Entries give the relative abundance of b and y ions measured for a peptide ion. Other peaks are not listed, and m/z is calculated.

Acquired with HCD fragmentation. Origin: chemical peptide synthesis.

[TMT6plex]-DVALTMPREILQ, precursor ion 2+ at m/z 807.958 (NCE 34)
{147.076, 0.27} (y1)
{260.160, 0.18} (y2)
{345.197, 1.00} (b1)
{444.266, 0.45} (b2)
{515.303, 0.55} (b3)
{557.318, 0.18} (b8(2+))
{621.839, 0.27} (b9(2+))
{628.387, 0.36} (b4)
{678.381, 0.36} (b10(2+))
{729.434, 0.45} (b5)
{734.923, 0.64} (b11(2+))
{755.441, 0.36} (y6)
{860.475, 0.55} (b6)
{886.482, 0.18} (y7)
{987.529, 0.36} (y8)
{1100.613, 0.27} (y9)
{1171.650, 0.55} (y10)
{1270.719, 0.36} (y11)

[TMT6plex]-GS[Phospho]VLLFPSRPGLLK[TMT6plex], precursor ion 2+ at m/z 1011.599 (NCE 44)
{287.192, 0.34} (b1)
{376.276, 1.00} (y1)
{489.360, 0.20} (y2)
{756.518, 0.58} (y5)
{1096.704, 0.22} (y8)
{1356.856, 0.10} (y10)

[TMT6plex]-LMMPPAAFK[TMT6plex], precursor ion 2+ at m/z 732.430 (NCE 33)
{343.254, 0.36} (b1)
{376.276, 0.17} (y1)
{381.739, 0.03} (y5(2+))
{430.266, 0.23} (y6(2+))
{474.295, 0.66} (b2)
{523.344, 0.12} (y2)
{594.381, 0.08} (y3)
{605.335, 0.89} (b3)
{665.418, 0.04} (y4)
{702.388, 0.08} (b4)
{762.471, 0.21} (y5)
{859.524, 1.00} (y6)
{870.478, 0.03} (b6)
{941.515, 0.04} (b7)
{990.564, 0.13} (y7)
{1088.583, 0.04} (b8)
{1121.605, 0.12} (y8)

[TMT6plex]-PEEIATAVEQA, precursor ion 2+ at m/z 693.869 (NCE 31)
{218.114, 0.34} (y2)
{347.156, 0.12} (y3)
{585.308, 0.13} (b3)
{698.392, 0.26} (b4)
{769.429, 0.41} (b5)
{870.477, 0.53} (b6)
{941.514, 1.00} (b7)
{1040.583, 0.67} (b8)
{1169.625, 0.58} (b9)

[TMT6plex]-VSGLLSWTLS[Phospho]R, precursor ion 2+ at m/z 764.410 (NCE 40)
{175.119, 0.44} (y1)
{329.239, 0.94} (b1)
{416.271, 0.40} (b2)
{473.292, 0.45} (b3)
{586.376, 0.96} (b4)
{699.460, 0.91} (b5)
{786.492, 1.00} (b6)
{972.572, 0.17} (b7)
{1073.619, 0.18} (b8)
{1186.703, 0.08} (b9)

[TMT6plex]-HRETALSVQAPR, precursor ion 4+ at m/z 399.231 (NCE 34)
{136.589, 0.06} (y2(2+))
{172.108, 0.03} (y3(2+))
{175.119, 0.26} (y1)
{236.137, 0.01} (y4(2+))
{262.169, 0.02} (b2(2+))
{272.172, 0.31} (y2)
{326.690, 0.03} (b3(2+))
{342.196, 0.04} (b7(3+))
{343.209, 0.45} (y3)
{367.229, 0.01} (b1)
{377.214, 0.10} (b4(2+))
{412.732, 0.40} (b5(2+))
{421.248, 0.01} (y8(2+))
{469.274, 0.55} (b6(2+))
{471.267, 0.61} (y4)
{512.790, 1.00} (b7(2+))
{562.325, 0.11} (b8(2+))
{570.336, 0.04} (y5)
{626.354, 0.03} (b9(2+))
{657.368, 0.01} (y6)
{824.458, 0.03} (b5)
{937.542, 0.02} (b6)
{1024.574, 0.02} (b7)

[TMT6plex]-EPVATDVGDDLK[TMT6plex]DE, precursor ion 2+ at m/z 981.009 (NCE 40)
{359.213, 1.00} (b1)
{456.266, 0.21} (b2)
{555.334, 0.22} (b3)
{620.345, 0.19} (y3)
{626.371, 0.15} (b4)
{727.419, 0.05} (b5)
{733.429, 0.31} (y4)
{842.446, 0.22} (b6)
{848.456, 0.15} (y5)
{907.483, 0.01} (b13(2+))
{941.514, 0.03} (b7)
{963.483, 0.03} (y6)
{1020.505, 0.12} (y7)
{1113.562, 0.03} (b9)
{1119.573, 0.10} (y8)
{1228.589, 0.04} (b10)
{1234.600, 0.03} (y9)
{1335.648, 0.03} (y10)
{1406.685, 0.03} (y11)
{1602.806, 0.02} (y13)

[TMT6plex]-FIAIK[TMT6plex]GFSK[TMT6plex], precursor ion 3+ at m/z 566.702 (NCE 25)
{376.276, 0.13} (y1)
{377.239, 0.51} (b1)
{463.308, 0.33} (y2)
{490.323, 0.32} (b2)
{512.831, 0.66} (y5(2+))
{516.354, 0.83} (b5(2+))
{544.865, 0.24} (b6(2+))
{561.360, 0.48} (b3)
{569.373, 0.33} (y6(2+))
{604.892, 0.90} (y7(2+))
{610.376, 0.08} (y3)
{618.399, 0.56} (b7(2+))
{661.434, 1.00} (y8(2+))
{667.398, 0.48} (y4)
{674.444, 0.18} (b4)

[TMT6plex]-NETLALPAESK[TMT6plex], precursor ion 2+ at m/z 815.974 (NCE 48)
{344.213, 0.57} (b1)
{376.276, 0.21} (y1)
{463.308, 0.29} (y2)
{473.256, 0.84} (b2)
{574.303, 1.00} (b3)
{592.350, 0.10} (y3)
{644.372, 0.01} (y10(2+))
{663.387, 0.06} (y4)
{687.387, 0.59} (b4)
{758.425, 0.38} (b5)
{760.440, 0.26} (y5)
{871.509, 0.04} (b6)
{873.524, 0.03} (y6)
{944.561, 0.01} (y7)

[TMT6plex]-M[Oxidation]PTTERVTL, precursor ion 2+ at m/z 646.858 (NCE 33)
{132.102, 0.03} (y1)
{233.150, 0.28} (y2)
{332.218, 0.02} (y3)
{377.206, 0.91} (b1)
{458.759, 0.02} (y8(2+))
{481.252, 0.25} (b6(2+))
{488.319, 0.26} (y4)
{530.787, 0.07} (b7(2+))
{575.306, 0.07} (b3)
{581.310, 0.18} (b8(2+))
{617.362, 0.08} (y5)
{676.354, 0.08} (b4)
{718.409, 0.13} (y6)
{805.396, 0.08} (b5)
{819.457, 0.04} (y7)
{916.510, 1.00} (y8)

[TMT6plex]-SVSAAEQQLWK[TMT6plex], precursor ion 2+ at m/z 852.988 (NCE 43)
{317.202, 0.93} (b1)
{376.276, 1.00} (y1)
{416.271, 0.45} (b2)
{503.303, 0.67} (b3)
{562.355, 0.67} (y2)
{574.340, 0.66} (b4)
{645.377, 0.58} (b5)
{675.439, 0.30} (y3)
{774.419, 0.58} (b6)
{803.498, 0.08} (y4)
{902.478, 0.43} (b7)
{931.556, 0.10} (y5)
{1030.537, 0.42} (b8)
{1060.599, 0.05} (y6)
{1131.636, 0.08} (y7)
{1143.621, 0.11} (b9)
{1289.705, 0.07} (y9)